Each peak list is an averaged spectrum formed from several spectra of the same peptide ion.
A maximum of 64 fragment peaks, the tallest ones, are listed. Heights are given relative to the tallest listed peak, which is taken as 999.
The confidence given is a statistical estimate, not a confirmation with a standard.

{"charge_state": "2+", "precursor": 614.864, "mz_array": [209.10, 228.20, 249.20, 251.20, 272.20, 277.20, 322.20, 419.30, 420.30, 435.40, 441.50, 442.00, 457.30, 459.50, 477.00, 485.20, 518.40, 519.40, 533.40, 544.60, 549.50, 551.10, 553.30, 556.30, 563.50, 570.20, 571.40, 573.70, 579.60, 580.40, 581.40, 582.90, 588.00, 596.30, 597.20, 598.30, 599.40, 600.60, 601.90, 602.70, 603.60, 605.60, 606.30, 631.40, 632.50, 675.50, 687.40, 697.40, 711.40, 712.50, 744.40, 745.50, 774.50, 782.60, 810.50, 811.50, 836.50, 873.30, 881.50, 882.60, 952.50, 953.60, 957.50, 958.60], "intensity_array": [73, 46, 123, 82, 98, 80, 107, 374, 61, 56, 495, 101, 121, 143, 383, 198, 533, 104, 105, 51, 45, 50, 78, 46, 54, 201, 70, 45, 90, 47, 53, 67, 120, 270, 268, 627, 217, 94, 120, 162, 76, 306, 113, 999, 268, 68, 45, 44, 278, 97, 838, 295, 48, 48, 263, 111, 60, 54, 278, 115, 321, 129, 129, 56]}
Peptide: YLAHLIVFPR - confident, 99%
Modified residues: none
Elemental formula: C61H93N15O12
From protein: Large ribosomal subunit protein eL13 (rpl13, O74175)
Residues: 119-128
Protein's organism: Schizosaccharomyces pombe
Residues whose order the peaks leave open: P9-R10
Matched peaks:
249.20 → a2
272.20 → y2
277.20 → b2
419.30 → y3
420.30 → y3 M+1
441.50 → y7(2+)
457.30 → a4
477.00 → y8(2+)
485.20 → b4
518.40 → y4
519.40 → y4 M+1
533.40 → y9(2+)
598.30 → b5
599.40 → b5 M+1
605.60 → parent-18(2+)
631.40 → y5
632.50 → y5 M+1
711.40 → b6
712.50 → b6 M+1
744.40 → y6
745.50 → y6 M+1
810.50 → b7
811.50 → b7 M+1
881.50 → y7
882.60 → y7 M+1
952.50 → y8
953.60 → y8 M+1
957.50 → b8
958.60 → b8 M+1

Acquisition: The specimen is from Schizosaccharomyces pombe. For these spectra the fragmentation method was CID. Fragment m/z values are accurate only to about 0.5.